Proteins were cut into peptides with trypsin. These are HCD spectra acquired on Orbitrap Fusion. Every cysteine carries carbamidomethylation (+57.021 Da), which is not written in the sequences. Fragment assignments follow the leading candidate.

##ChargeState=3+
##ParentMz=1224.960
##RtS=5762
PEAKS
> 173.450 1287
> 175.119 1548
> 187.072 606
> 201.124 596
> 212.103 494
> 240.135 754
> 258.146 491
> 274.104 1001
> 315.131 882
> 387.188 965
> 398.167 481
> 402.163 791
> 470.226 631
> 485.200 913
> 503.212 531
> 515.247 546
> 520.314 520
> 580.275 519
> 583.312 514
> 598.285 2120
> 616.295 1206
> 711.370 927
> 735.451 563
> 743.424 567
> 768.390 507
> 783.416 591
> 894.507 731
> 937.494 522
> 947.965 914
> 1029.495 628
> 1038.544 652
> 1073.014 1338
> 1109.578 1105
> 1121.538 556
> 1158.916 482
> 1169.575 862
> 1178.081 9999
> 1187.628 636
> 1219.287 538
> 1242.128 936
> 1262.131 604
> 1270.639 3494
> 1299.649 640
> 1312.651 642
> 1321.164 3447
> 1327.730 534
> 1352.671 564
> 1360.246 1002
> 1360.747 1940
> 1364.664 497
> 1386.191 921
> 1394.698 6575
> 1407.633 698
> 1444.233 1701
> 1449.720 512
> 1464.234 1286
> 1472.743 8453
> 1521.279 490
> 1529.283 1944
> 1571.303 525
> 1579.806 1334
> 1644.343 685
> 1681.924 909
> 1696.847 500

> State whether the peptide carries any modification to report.
The answer is no.

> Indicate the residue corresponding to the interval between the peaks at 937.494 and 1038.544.
Here the gap is 101.050, a match for threonine (T) with its residue mass of 101.048.

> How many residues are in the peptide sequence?
36 amino acid residues.

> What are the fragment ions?
175.12 (y1 +R); 937.49 (y9); 1038.54 (y10 +T); 1109.58 (y11 +A); 1352.67 (y13 +NE); 947.97 (y19++); 1029.50 (y20++ +Y); 1073.01 (y21++ +S); 1178.08 (y23++ +PL); 1242.13 (y24++ +K); 1270.64 (y25++ +G); 1321.16 (y26++ +T); 1394.70 (y27++ +F); 1444.23 (y28++ +V); 1472.74 (y29++ +G); 1529.28 (y30++ +I); 1579.81 (y31++ +T); 201.12 (b2 +LS); 258.15 (b3 +G); 387.19 (b4 +E); 515.25 (b5 +Q); 616.30 (b6 +T); 1169.58 (y23-NH3++); 1262.13 (y25-NH3++); 1312.65 (y26-NH3++); 1386.19 (y27-NH3++); 1464.23 (y29-NH3++); 1571.30 (y31-NH3++); 240.14 (b3-H2O); 598.29 (b6-H2O); 711.37 (b7-H2O); 768.39 (b8-H2O); 1219.29 (p-NH3+++); 187.07 (int(GE)); 274.10 (int(SGE)); 315.13 (int(GEQ)); 402.16 (int(SGEQ))

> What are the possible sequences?
LSGEQTIGVFTGKPLSYGGSQGRNEATGFGVAVTMR
Confidence: probable

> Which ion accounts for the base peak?
mz=1178.081; ion=y23++; description=the last 23 residues (PLSYGGSQGRNEATGFGVAVTMR), charge 2+